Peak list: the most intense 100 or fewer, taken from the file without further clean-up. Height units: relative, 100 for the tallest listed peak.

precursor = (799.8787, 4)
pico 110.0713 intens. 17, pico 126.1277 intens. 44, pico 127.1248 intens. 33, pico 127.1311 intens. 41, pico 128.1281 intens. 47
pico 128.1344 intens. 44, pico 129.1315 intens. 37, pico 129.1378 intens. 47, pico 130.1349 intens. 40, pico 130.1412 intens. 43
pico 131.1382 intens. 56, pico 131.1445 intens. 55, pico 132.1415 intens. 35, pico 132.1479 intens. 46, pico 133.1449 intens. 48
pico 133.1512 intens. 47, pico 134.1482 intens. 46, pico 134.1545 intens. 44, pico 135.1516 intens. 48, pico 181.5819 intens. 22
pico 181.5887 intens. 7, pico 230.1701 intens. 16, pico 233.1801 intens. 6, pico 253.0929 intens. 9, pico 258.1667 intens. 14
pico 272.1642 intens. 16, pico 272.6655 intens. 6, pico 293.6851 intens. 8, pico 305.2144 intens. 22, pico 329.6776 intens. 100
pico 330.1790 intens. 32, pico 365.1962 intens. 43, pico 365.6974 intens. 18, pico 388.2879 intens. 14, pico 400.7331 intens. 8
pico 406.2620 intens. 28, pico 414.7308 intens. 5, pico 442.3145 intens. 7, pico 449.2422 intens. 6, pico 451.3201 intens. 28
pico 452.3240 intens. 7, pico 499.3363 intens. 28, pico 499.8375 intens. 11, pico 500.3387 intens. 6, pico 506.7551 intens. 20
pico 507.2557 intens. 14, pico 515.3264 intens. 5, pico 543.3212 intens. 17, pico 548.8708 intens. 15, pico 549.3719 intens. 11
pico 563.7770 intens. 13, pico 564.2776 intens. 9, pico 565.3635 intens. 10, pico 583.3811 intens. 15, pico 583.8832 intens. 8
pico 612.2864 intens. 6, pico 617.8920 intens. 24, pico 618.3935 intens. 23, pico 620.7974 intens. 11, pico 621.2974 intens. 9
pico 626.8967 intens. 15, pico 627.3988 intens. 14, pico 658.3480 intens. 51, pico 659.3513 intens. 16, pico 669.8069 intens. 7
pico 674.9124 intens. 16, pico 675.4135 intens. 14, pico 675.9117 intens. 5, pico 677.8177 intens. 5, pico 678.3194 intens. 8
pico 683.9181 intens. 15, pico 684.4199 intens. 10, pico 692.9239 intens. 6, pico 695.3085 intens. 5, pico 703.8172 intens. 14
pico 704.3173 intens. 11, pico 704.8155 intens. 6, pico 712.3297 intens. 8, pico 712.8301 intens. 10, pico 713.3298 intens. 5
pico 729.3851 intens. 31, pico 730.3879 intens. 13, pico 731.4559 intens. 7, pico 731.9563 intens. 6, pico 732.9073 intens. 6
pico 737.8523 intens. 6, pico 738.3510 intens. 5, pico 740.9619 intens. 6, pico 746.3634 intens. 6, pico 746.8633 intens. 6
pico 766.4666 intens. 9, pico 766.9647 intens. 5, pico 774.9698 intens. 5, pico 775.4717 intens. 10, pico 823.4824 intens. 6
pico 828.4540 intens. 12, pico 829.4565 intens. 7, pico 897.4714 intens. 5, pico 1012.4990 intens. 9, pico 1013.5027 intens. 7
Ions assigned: y1 +K[+304.2071] 451.32; y2²⁺ +K[+304.2071] 442.31; y3²⁺ +N 499.34; y4²⁺ +V 548.87; y7²⁺ +NSS[+79.9663] 732.91; b1 +[+304.2071]-T 406.26; b2 +H 543.32; b2²⁺ 272.16; b3 +D 658.35; b3²⁺ 329.68; b4 +A 729.39; b4²⁺ 365.20; b5 +V 828.45; b5²⁺ 414.73; y5-H3PO4²⁺ 583.38; y6-H3PO4²⁺ 626.90; y7-H3PO4²⁺ 683.92; b6-H3PO4 897.47; b6-H3PO4²⁺ 449.24; b7-H3PO4 1012.50; b7-H3PO4²⁺ 506.76; b8-H3PO4²⁺ 563.78; b9-H3PO4²⁺ 620.80; b10-H3PO4²⁺ 677.82; a2 515.33; internal-HD 253.09; H immonium 110.07; tag ion 305.21; tag reporter 126.13; tag reporter 127.12; tag reporter 127.13; tag reporter 128.13; tag reporter 128.13; tag reporter 129.13; tag reporter 129.14; tag reporter 130.13; tag reporter 130.14; tag reporter 131.14; tag reporter 131.14; tag reporter 132.14; tag reporter 132.15; tag reporter 133.14; tag reporter 133.15; tag reporter 134.15; tag reporter 134.15; tag reporter 135.15; b2²⁺+i 272.67; b3²⁺+i 330.18; b4²⁺+i 365.70; y1+i 452.32; y3²⁺+i 499.84; y3²⁺+2i 500.34; b7-H3PO4²⁺+i 507.26; y4²⁺+i 549.37; b8-H3PO4²⁺+i 564.28; y5-H3PO4²⁺+i 583.88; b9-H3PO4²⁺+i 621.30; y6-H3PO4²⁺+i 627.40; b3+i 659.35; b10-H3PO4²⁺+i 678.32; y7-H3PO4²⁺+i 684.42; b4+i 730.39; b5+i 829.46; b7-H3PO4+i 1013.50
Shortlist: {"[+304.2071]-THDAVS[+79.9663]DNNNS[+79.9663]INSS[+79.9663]VNK[+304.2071]K[+304.2071]": "moderate, 80%", "[+304.2071]-THDAVS[+79.9663]DNNNS[+79.9663]INS[+79.9663]SVNK[+304.2071]K[+304.2071]": "very low, 20%"}
These differ only in where the modification sits.
From protein: phosphatidate phosphatase (PF3D7_0303200, O77317)
Precursor neutral mass: 3195.486 Da

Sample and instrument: The sample was prepared from Plasmodium falciparum 3D7. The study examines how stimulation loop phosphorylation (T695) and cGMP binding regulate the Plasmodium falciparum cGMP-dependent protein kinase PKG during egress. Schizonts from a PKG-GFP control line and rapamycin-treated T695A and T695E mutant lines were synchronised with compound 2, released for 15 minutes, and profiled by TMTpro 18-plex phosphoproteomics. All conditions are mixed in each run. Sample details: strain: 3D7; material: schizonts; treatment: compound 2 for 2 h then washout for 15 min; extract: phosphopeptides (SMOAC TiO2 and Fe-NTA), high pH reversed-phase fraction; tmt mix: PKG-GFP control, pkg T695A and pkg T695E lines (rapamycin treated), 3 biological x 2 technical replicates; fraction: 4. Digestion enzyme: trypsin. Acquisition: HCD on Orbitrap Eclipse.